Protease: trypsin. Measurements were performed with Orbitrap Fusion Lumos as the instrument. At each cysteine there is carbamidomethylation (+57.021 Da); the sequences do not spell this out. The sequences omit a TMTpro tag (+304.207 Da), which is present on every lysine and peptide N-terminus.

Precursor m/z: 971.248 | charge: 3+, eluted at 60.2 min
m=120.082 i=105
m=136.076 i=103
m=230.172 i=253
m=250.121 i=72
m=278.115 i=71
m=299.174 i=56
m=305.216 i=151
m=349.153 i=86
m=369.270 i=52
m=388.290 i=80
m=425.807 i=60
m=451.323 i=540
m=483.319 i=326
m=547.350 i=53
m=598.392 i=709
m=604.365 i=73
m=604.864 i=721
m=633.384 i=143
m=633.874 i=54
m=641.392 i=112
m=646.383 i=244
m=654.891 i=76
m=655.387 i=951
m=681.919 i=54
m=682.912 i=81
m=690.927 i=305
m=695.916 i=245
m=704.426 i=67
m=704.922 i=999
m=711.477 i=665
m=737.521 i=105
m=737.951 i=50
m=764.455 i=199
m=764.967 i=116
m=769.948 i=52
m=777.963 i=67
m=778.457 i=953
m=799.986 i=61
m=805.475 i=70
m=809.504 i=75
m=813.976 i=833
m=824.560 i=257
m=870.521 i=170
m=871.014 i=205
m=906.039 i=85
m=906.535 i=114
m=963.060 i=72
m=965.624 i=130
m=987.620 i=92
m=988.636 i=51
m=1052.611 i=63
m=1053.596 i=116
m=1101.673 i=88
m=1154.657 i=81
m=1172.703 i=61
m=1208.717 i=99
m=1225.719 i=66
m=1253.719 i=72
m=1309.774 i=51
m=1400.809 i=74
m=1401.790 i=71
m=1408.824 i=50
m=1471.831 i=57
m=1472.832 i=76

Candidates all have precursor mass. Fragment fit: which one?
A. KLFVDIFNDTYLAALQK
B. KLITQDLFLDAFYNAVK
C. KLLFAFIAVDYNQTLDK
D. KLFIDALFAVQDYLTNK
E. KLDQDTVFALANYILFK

Best fit: E

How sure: almost certain
Annotated peaks:
immonium F	120.082
immonium Y	136.076
int(NY-CO)	250.121
int(NY)	278.115
int(LAN)	299.174
cleaved tag	305.216
int(ANY)	349.153
b2^2	425.807
y1	451.323
b3^2	483.319
b4^2	547.350
y2	598.392
b5^2	604.864
b6-H2O^2	646.383
b6^2	655.387
b7-H2O^2	695.916
b7^2	704.922
y3	711.477
b1	737.521
b8-NH3^2	769.948
b8^2	778.457
b9^2	813.976
y4	824.560
b10^2	870.521
b10^2 isotope	871.014
b11^2	906.039
b11^2 isotope	906.535
b12^2	963.060
b3	965.624
y5	987.620
y6	1101.673
y7	1172.703
b5	1208.717
b6	1309.774
b7	1408.824